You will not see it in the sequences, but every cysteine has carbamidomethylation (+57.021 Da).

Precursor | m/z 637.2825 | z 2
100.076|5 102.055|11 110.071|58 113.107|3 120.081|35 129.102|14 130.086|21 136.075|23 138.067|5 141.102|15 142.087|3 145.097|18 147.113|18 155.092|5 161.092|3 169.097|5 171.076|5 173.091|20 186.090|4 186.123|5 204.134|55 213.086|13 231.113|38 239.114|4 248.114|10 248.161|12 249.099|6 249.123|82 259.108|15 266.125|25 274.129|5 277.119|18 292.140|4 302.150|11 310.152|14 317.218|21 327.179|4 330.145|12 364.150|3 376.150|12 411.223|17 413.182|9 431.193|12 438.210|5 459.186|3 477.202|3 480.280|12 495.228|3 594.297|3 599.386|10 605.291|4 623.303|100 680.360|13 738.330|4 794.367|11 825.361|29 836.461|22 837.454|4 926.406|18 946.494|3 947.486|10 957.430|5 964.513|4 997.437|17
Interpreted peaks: a1 (102.055), imm F (120.081), y1-H2O (129.102), y1-NH3 (130.086), imm Y (136.075), internal AT-CO (145.097), y1 (147.113), internal AT (173.091), internal DP (213.086), y2 (248.161), a2 (249.123), b2-H2O (259.108), b2 (277.119), b3-H2O (330.145), internal PDY (376.150), y3 (411.223), y7^2+ (413.182), b4-H2O (431.193), y5-H2O (605.291), y5 (623.303), y6 (738.330), y7 (825.361), y8 (926.406), y9 (997.437)
Ranked matches:
1) EFATSDPDYTK, probability 99%
Formula: C56H80N12O22 | Calculated mass: 1272.5510 Da | Mass error: -0.4 ppm | Bond coverage: 8 of 10 | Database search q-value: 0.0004 | Protein's organism: Helicobacter pylori

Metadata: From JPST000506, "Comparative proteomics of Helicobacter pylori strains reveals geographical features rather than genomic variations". Conditions of this sample: organism: Helicobacter pylori. Enzymatic digestion was performed using trypsin.